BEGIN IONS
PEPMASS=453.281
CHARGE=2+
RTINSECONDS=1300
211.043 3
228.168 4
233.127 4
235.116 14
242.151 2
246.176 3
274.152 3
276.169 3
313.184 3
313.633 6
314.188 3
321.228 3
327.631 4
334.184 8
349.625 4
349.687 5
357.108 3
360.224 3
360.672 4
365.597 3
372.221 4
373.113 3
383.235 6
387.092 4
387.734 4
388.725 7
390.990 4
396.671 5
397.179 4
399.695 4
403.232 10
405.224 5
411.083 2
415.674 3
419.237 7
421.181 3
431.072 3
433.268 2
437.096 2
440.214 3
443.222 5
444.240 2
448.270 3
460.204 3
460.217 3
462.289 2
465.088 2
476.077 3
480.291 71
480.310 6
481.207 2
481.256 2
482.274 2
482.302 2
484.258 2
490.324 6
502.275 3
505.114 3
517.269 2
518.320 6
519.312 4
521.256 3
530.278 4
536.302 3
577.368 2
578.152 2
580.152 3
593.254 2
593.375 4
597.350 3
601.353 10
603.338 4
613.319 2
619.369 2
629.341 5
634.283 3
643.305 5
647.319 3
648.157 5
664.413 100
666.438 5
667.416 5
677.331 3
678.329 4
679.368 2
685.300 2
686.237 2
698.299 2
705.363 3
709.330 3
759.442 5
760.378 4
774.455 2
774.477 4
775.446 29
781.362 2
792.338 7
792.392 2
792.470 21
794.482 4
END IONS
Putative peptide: IQALPHVK (99%)
Mods: none; Chemical formula: C42H72N12O10; Theoretical neutral mass: 904.5494 Da; Cleavages seen: 7 of 7; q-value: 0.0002; Taxon: Caulobacter vibrioides; Measured neutral mass: 904.547 Da
Peaks accounted for: 228.168 (y2-H2O), 235.116 (PH internal), 242.151 (b2), 246.176 (y2), 313.184 (b3), 334.184 (PHV internal), 383.235 (y3), 419.237 (ALPH internal), 480.291 (y4), 593.375 (y5), 664.413 (y6), 759.442 (b7), 775.446 (y7-NH3), 792.470 (y7)

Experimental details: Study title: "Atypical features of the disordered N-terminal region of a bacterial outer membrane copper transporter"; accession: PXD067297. Sample organism: Caulobacter vibrioides NA1000. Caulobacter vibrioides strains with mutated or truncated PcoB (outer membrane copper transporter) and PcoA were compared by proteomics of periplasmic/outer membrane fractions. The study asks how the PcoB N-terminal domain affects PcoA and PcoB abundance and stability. Sample conditions: strain: NA1000; medium: PYE. The enzyme used for digestion was trypsin. These spectra were measured on timsTOF Pro.